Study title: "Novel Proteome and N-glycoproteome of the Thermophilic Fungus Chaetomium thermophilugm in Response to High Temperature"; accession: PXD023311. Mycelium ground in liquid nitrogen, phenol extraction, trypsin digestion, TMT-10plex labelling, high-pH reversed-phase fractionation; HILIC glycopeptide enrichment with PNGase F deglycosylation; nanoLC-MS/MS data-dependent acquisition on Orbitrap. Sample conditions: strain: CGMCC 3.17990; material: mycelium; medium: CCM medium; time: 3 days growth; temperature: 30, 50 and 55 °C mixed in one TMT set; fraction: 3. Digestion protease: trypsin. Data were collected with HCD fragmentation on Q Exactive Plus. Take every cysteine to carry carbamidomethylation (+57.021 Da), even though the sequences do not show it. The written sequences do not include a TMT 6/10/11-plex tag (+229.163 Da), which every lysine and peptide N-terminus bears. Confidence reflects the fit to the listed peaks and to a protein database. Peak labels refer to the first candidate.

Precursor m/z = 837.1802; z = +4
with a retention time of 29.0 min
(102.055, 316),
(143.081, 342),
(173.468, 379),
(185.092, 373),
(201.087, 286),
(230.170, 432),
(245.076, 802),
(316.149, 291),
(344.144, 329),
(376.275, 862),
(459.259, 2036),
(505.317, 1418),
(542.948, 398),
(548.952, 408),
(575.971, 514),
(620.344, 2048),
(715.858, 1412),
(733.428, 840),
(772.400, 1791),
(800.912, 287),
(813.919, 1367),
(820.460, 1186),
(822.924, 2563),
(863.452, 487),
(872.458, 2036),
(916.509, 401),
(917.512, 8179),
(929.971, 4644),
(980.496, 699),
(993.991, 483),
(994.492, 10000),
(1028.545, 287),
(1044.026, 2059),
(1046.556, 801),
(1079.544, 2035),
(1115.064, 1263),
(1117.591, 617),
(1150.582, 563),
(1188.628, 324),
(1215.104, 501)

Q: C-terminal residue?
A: Lysine (K).

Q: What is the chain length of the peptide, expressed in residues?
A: 26 residues.

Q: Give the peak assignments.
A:
ion	m/z
immonium E	102.055
internal AA	143.081
internal PS	185.092
internal EA	201.087
intact tag	230.170
internal ED	245.076
internal TVD	316.149
internal VDE	344.144
y1	376.275
y6++	459.259
y2	505.317
y3	620.344
b10++	715.858
y4	733.428
b11++	772.400
b12-H2O++	813.919
y5	820.460
b12++	822.924
b13-H2O++	863.452
b13++	872.458
y6	917.512
b14++	929.971
b15++	994.492
y7-H2O	1028.545
b16++	1044.026
y7	1046.556
b17++	1079.544
b18++	1115.064
y8	1117.591
b19++	1150.582
y9	1188.628
b20++	1215.104

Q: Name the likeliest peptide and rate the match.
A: NIEEARPFEDLTVDEVAAAEPSIDEK [very strong]